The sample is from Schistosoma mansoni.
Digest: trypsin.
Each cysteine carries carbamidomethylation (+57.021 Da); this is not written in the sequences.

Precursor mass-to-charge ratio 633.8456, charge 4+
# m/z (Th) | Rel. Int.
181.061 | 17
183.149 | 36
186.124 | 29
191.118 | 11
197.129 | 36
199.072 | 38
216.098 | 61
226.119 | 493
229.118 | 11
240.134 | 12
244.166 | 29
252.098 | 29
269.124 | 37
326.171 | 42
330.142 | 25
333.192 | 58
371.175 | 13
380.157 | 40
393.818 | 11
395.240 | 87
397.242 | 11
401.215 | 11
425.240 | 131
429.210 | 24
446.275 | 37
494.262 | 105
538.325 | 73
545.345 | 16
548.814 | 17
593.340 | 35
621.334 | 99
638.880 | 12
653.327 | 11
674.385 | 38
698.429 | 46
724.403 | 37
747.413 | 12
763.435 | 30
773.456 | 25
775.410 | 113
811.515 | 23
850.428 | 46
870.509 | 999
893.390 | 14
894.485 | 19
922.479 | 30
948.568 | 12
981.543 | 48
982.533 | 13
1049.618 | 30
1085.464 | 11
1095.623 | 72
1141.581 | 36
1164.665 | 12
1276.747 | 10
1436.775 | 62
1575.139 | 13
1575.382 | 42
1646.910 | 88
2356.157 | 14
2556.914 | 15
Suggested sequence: SQNVAGLSEPLCLNTHIRPNLAK 0.90
Theoretical neutral mass: 2531.3278 Da | Mass error: +10.0 ppm | Explained intensity: 13% | From protein: Titin (A0A5K4F423) | Precursor neutral mass: 2531.353 Da
Annotation:
b2-NH3: 199.072
b2: 216.098
b3: 330.142
a4: 401.215
b4: 429.210
y11(2+): 638.880
b7-NH3: 653.327
y6: 698.429
y7: 811.515
y8: 948.568
y9: 1049.618
y11: 1276.747
y12: 1436.775
y14: 1646.910